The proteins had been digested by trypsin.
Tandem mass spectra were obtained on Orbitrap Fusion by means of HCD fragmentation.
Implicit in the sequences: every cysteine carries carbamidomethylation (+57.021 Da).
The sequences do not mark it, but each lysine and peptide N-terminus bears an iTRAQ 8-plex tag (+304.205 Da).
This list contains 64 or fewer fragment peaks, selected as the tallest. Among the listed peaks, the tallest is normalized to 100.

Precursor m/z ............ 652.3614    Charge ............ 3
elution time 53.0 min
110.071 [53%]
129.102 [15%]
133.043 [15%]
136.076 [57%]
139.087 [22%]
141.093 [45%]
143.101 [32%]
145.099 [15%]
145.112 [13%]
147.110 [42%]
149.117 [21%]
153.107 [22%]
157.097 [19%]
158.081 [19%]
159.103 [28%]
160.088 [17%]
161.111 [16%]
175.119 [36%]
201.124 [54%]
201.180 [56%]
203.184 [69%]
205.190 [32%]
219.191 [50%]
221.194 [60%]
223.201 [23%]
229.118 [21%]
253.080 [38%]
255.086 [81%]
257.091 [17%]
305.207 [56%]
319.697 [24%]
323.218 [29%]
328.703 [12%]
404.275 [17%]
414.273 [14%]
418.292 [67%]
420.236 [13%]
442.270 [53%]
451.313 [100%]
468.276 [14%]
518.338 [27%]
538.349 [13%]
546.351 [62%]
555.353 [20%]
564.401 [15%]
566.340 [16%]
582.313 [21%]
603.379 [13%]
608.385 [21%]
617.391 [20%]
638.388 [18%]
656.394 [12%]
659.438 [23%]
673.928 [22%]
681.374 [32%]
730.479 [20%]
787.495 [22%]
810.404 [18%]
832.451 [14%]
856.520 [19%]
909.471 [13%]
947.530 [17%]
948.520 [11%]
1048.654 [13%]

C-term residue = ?
Lysine, written K.

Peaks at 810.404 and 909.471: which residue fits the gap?
Observed 99.067, residue mass 99.068, matched to valine (V).

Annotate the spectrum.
{"451.313": "y1 +K", "566.340": "y2 +D", "681.374": "y3 +D", "810.404": "y4 +E", "909.471": "y5 +V", "418.292": "b1 +L", "546.351": "b2 +Q", "659.438": "b3 +I", "787.495": "b4 +Q", "947.530": "b5 +C", "133.043": "imm. C(cam)", "305.207": "intact tag"}

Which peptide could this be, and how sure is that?
LQIQCVVEDDK [confident]

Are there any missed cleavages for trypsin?
No missed cleavages.

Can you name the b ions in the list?
b1, b2, b3, b4 and b5.

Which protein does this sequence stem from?
Elongation factor 1-beta (EEF1B, P29412), residues 187 to 197; the same sequence is also encoded elsewhere (other genes: 15).

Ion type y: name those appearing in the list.
y1, y2, y3, y4 and y5.